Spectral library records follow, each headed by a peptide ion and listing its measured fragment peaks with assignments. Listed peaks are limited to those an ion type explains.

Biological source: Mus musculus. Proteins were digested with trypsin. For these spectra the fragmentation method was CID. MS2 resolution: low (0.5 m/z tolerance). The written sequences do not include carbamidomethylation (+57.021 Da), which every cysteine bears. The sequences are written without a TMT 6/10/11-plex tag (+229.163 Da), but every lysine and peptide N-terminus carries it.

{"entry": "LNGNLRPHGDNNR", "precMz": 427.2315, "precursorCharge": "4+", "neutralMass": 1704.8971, "msms": [[343.3,35,"b1"],[378.0,217,"b8^3"],[403.1,128,"y3"],[404.1,27,"y3+i"],[405.3,55,"y7^2"],[423.1,999,"precursor-18^4"],[457.2,53,"b2"],[498.0,67,"b7^2"],[514.3,47,"b3"],[518.2,58,"y4"],[539.9,169,"y9^2"],[566.5,207,"b8^2"],[575.2,179,"y5"],[576.2,57,"y5+i"],[628.3,39,"b4"]]}
Match confidence: 0.99

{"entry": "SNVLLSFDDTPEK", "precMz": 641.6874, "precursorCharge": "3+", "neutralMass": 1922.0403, "msms": [[301.7,233,"y3^2"],[376.2,137,"y1"],[377.2,30,"y1+i"],[505.3,37,"y2"],[530.3,29,"b3"],[602.2,430,"y3"],[603.2,137,"y3+i"],[635.8,999,"precursor-18^3"],[652.7,91,"b10-18^2 or b10-17^2"],[661.6,935,"b10^2"],[756.3,97,"b5"],[757.5,39,"b5+i"],[818.2,43,"y5"],[1321.4,44,"b10"],[1322.4,42,"b10+i"]]}
Match confidence: 0.95
Alternatives: LYDRDVASATPEK - 0.05

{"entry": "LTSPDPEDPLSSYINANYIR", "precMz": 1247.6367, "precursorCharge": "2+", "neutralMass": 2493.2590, "msms": [[444.3,36,"b2"],[531.2,84,"b3"],[532.1,11,"b3+i"],[743.3,794,"b5"],[744.3,59,"b5+i"],[750.3,29,"y6"],[969.4,64,"b7"],[1026.4,21,"y8"],[1084.6,851,"b8"],[1200.6,39,"y10"],[1294.5,27,"b10"],[1381.6,11,"b11"],[1393.5,42,"y12-17"],[1394.5,13,"y12-17+i"],[1410.6,806,"y12"],[1411.7,301,"y12+i"],[1468.6,10,"b12"],[1525.6,50,"y13"],[1526.4,33,"y13+i"],[1734.6,39,"y15-17"],[1735.7,14,"y15-17+i"],[1744.6,24,"b14"],[1751.7,999,"y15"],[1752.8,390,"y15+i"],[1963.8,86,"y17"],[1964.8,33,"y17+i"]]}
Match confidence: 0.99